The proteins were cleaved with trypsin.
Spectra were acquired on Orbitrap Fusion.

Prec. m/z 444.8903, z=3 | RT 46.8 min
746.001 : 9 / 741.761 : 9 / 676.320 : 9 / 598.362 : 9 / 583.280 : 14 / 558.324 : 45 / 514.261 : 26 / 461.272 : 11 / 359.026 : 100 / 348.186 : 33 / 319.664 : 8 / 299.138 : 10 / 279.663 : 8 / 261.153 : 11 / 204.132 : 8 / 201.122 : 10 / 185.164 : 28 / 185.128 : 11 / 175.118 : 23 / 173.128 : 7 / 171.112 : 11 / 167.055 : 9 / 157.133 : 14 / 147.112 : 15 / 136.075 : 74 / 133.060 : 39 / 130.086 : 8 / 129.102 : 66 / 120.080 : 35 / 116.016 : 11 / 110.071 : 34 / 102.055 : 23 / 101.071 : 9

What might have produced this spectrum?
RLEDC(+57.02)TPLSGGK
Confidence: 99%
Next best: none

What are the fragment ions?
{"147.112": "y1 +K", "204.132": "y2 +G", "261.153": "y3 +G", "348.186": "y4 +S", "461.272": "y5 +L", "558.324": "y6 +P", "279.663": "y6^2+", "514.261": "b4", "129.102": "y1-18", "130.086": "y1-17", "102.055": "immonium E"}

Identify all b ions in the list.
b4.

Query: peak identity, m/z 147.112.
Assignment for m/z 147.112: y1, i.e. the last residue (K), charge 1+.